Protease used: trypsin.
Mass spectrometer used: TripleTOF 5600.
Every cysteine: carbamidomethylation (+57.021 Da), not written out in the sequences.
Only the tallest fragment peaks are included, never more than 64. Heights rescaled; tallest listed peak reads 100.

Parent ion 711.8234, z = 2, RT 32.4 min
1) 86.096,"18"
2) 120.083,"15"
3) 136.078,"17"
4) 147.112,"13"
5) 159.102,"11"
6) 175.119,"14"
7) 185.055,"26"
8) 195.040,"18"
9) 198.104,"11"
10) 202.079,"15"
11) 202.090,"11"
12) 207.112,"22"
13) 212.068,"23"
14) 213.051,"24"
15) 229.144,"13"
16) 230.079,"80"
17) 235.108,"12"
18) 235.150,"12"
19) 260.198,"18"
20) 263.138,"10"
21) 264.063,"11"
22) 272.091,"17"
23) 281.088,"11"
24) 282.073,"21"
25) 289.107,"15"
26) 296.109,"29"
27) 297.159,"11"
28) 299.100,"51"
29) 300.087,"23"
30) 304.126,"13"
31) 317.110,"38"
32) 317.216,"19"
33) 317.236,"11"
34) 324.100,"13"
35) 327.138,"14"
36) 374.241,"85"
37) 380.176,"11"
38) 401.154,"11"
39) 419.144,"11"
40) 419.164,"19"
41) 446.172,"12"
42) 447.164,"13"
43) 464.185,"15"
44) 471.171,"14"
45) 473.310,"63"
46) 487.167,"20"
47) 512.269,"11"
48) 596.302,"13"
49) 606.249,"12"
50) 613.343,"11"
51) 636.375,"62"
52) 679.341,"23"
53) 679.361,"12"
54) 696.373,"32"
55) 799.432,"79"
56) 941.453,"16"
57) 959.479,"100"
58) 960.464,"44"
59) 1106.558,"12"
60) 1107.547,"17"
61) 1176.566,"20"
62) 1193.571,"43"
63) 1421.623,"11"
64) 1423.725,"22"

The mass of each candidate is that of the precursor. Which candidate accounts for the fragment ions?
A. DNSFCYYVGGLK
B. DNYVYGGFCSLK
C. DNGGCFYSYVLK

The answer is DNSFCYYVGGLK, option A. b and y ion matches: 12 for A, 4 for B and 4 for C.

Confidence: very strong
Peak annotations: L/I immonium 86.096 | F immonium 120.083 | Y immonium 136.078 | y(1) 147.112 | a(2) 202.079 | internal-SF-CO 207.112 | b(2)-H2O 212.068 | b(2)-NH3 213.051 | b(2) 230.079 | internal-SF 235.108 | y(2) 260.198 | internal-YV 263.138 | internal-CY-CO 296.109 | b(3)-H2O 299.100 | b(3)-NH3 300.087 | b(3) 317.110 | y(3) 317.216 | internal-CY 324.100 | internal-YY 327.138 | y(4) 374.241 | b(4)-H2O 446.172 | b(4) 464.185 | internal-FCY 471.171 | y(5) 473.310 | internal-CYY 487.167 | y(6) 636.375 | y(7) 799.432 | y(8) 959.479 | y(10) 1193.571